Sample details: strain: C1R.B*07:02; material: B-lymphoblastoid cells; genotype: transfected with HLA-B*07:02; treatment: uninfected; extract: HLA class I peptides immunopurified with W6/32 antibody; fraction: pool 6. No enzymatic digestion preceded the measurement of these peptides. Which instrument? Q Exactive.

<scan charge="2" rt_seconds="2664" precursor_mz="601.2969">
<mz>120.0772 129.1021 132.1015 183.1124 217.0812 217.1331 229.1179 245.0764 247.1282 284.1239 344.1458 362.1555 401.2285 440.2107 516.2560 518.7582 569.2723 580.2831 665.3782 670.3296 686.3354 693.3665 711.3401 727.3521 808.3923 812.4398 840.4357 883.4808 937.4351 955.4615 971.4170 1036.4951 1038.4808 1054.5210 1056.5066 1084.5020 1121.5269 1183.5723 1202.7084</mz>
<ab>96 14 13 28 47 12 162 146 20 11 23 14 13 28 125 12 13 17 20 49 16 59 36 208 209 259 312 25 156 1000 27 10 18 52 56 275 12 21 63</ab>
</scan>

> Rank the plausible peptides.
  FPRDPGGLDEV | 99%

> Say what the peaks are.
DE-28 internal = 217.0812 | a2 = 217.1331 | y2-18 = 229.1179 | DE internal = 245.0764 | y2 = 247.1282 | y3-18 = 344.1458 | y3 = 362.1555 | b3 = 401.2285 | PGGLD internal = 440.2107 | b4 = 516.2560 | y10-18^2+ = 518.7582 | PRDPGG internal = 580.2831 | b6 = 670.3296 | y7 = 686.3354 | b7 = 727.3521 | a8 = 812.4398 | b8 = 840.4357 | b9 = 955.4615 | y10-18 = 1036.4951 | y10 = 1054.5210 | a10 = 1056.5066 | b10 = 1084.5020